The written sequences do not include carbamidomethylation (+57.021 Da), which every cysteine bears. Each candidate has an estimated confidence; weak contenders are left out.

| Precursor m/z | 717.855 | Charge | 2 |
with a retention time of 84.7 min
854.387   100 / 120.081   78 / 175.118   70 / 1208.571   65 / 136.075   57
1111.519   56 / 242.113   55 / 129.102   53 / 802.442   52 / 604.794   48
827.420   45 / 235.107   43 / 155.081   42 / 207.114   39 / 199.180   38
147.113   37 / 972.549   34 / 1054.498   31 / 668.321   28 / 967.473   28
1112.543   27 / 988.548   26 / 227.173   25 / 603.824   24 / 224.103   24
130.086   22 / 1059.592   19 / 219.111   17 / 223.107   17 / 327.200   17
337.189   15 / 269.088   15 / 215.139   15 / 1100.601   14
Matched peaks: 175.12 -> y1 +R; 668.32 -> y5; 854.39 -> y7 +GE; 967.47 -> y8 +L; 1054.50 -> y9 +S; 1111.52 -> y10 +G; 1208.57 -> y11 +P; 604.79 -> y11 2+; 224.10 -> int. PGS-H2O; 242.11 -> int. PGS; 136.08 -> immonium Y
Hits:
  [Acetyl]-AIPGSLGECGYIR | near certain
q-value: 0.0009 | From protein: Plakophilin-2 (Pkp2, F1M7L9) | Position in protein: 2-14 | Observed mass: 1433.695 Da

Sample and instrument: The analysed material came from Rattus norvegicus. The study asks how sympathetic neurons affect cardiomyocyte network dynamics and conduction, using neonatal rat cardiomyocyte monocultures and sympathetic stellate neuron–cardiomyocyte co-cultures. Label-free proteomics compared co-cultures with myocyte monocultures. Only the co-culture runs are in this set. Digestion of the proteins employed trypsin. Instrument = Q Exactive.